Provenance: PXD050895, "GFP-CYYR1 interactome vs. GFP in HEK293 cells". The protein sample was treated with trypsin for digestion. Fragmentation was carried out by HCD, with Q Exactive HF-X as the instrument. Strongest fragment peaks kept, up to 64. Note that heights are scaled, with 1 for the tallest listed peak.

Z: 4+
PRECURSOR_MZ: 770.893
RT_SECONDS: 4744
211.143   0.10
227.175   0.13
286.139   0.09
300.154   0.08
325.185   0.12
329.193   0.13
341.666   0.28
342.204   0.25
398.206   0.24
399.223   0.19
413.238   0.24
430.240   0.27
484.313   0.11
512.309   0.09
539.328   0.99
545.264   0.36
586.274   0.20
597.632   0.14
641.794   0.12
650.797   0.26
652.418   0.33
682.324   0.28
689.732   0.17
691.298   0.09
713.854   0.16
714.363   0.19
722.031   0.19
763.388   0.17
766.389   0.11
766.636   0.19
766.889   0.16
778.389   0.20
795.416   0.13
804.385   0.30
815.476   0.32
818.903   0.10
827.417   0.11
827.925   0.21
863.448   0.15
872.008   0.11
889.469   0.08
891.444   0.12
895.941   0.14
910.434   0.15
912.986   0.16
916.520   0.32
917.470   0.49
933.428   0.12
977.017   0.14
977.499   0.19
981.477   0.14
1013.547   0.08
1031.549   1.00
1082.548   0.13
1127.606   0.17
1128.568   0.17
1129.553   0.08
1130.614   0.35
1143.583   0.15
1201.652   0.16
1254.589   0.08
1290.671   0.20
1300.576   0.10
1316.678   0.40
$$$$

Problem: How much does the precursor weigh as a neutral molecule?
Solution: Applying (m/z − 1.00728) × 4 yields 3079.543 Da.

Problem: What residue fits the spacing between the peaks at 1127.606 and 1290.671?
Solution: Taking the difference yields 163.065, in agreement with tyrosine (Y), residue mass 163.063.

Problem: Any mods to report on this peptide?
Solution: No, there is none to report.

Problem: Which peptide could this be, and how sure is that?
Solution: EREEFLIPIYHQVAVQFADLHDTPGR (0.99)

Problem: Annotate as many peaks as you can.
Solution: 211.143 -> int IP, 227.175 -> int LI, 300.154 -> int ADL, 329.193 -> y3, 341.666 -> y6++, 398.206 -> y7++, 430.240 -> y4, 545.264 -> y5, 597.632 -> y16+++, 682.324 -> y6, 691.298 -> b5, 713.854 -> y13++, 714.363 -> b11++, 722.031 -> y19+++, 763.388 -> y14++, 766.389 -> prec-H2O++++, 766.636 -> prec-NH3++++, 766.889 -> prec-NH3++++ M+1, 778.389 -> b12++, 795.416 -> y7, 804.385 -> b6, 818.903 -> y15-NH3++, 827.417 -> y15++, 827.925 -> b13++, 863.448 -> b14++, 889.469 -> y23+++, 895.941 -> y16++, 910.434 -> y8, 912.986 -> b15++, 917.470 -> b7, 977.017 -> b16++, 981.477 -> y9, 1082.548 -> y19++, 1127.606 -> b9, 1143.583 -> b19++, 1290.671 -> b10